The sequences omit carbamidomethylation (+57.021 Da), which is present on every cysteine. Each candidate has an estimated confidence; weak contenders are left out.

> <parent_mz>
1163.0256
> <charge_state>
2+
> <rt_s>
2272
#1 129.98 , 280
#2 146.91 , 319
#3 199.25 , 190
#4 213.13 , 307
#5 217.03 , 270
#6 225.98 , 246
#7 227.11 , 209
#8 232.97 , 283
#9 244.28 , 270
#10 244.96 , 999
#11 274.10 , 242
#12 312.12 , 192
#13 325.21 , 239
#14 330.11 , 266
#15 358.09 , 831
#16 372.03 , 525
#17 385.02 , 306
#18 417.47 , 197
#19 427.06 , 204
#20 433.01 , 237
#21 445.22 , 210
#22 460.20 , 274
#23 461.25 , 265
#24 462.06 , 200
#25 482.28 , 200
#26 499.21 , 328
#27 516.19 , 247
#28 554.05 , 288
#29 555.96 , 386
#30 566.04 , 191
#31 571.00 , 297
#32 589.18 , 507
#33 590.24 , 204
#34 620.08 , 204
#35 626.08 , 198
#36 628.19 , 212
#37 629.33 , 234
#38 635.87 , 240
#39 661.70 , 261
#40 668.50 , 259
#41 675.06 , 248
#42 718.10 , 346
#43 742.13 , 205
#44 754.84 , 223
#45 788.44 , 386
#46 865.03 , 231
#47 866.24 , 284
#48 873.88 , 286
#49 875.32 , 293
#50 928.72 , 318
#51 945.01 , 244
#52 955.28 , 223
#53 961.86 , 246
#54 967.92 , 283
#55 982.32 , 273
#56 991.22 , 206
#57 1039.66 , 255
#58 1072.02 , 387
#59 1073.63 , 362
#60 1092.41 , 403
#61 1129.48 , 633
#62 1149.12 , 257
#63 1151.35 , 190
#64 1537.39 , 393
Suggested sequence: DEIEDWSASEANLFEEALEK [almost certain, 99%]
Modified residues: none
Calculated mass: 2324.0332 Da
Backbone bonds with an ion: 9 of 19
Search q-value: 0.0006
Precursor neutral mass: 2324.037 Da
Labelled peaks: y1-NH3 129.98, y1 146.91, a2 217.03, b2 244.96, a3 330.11, b3 358.09, y4 460.20, y5 589.18, y5 M+1 590.24, y6 718.10, b6 788.44, b7 875.32, y9 1092.41, y14 1537.39

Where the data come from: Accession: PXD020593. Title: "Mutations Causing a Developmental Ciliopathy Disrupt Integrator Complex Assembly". Species in the dataset: Drosophila melanogaster and Homo sapiens. Sample details: strain: S2. Cleaved with trypsin. Instrument | Orbitrap Fusion. MS2 resolution: low (0.5 m/z tolerance).